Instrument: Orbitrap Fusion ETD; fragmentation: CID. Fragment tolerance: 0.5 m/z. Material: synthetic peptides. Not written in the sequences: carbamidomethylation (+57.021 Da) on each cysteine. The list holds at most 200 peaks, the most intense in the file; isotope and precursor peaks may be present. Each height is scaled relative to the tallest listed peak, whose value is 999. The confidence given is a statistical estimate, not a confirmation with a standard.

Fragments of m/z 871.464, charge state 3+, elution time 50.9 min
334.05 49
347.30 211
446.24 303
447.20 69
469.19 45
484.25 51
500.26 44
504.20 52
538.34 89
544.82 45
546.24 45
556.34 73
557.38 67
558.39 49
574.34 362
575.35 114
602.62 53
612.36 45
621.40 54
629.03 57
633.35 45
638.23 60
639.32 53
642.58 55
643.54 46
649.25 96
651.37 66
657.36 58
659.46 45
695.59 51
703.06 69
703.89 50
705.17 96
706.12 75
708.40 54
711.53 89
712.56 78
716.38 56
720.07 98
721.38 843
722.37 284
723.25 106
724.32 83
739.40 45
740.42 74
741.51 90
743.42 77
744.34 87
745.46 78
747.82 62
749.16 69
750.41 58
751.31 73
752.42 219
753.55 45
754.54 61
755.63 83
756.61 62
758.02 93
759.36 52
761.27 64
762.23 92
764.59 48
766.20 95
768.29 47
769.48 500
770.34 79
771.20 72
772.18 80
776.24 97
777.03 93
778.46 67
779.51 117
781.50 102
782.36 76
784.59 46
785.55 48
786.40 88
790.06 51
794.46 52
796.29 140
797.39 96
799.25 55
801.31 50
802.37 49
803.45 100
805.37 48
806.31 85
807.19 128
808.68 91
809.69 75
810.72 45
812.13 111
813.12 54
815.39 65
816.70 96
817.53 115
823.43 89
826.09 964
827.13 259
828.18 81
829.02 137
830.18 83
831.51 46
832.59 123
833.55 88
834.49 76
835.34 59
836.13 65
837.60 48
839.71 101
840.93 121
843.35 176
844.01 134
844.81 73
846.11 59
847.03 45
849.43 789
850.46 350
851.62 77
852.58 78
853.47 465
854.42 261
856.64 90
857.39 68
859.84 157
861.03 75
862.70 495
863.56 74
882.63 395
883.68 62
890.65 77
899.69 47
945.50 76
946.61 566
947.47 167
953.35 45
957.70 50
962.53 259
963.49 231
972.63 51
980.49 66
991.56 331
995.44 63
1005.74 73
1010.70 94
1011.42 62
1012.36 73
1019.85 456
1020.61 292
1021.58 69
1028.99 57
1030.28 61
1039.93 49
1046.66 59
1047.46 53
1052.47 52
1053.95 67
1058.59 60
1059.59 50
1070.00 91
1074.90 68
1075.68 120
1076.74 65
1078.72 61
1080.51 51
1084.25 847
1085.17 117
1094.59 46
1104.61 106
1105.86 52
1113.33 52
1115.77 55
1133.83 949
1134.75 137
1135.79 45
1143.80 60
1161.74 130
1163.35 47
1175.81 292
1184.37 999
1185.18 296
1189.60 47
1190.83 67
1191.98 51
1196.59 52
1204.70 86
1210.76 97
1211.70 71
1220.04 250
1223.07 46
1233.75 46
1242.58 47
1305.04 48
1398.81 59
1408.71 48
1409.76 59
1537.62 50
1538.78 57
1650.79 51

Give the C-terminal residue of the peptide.
It is arginine (R).

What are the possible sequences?
1) VYALQPLDHEELELLQFQVTAR - very strong

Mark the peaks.
1184.37 is b20++ | 826.09 is b14++ | 1133.83 is b19++ | 1084.25 is b18++ | 721.38 is y6 | 849.43 is y7 | 946.61 is b16++ | 769.48 is b13++ | 1019.85 is y17++ or b17++ | 882.63 is b15++ | 574.34 is y5 | 850.46 is y7 13C | 446.24 is y4 | 1175.81 is y20++ | 722.37 is y6 13C | 962.53 is y8 | 347.30 is y3 | 1075.68 is y9 | 779.51 is y13-H2O++ | 1210.76 is b21-H2O++ | 705.17 is b12++ | 538.34 is y9++ | 1204.70 is y10 | 556.34 is y5-H2O | 1076.74 is y9 13C | 1650.79 is b14 | 1408.71 is b12

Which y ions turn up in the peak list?
y3, y4, y5, y6, y7, y8, y9, y10 and y20.

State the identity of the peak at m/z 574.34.
Peak m/z 574.34 -> y5: the last 5 residues (QVTAR), charge 1+.

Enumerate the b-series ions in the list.
b12, b13, b14, b15, b16, b18, b19 and b20.

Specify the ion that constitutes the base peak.
m/z 1184.37 corresponds to b20++, i.e. the first 20 residues (VYALQPLDHEELELLQFQVT), charge 2+.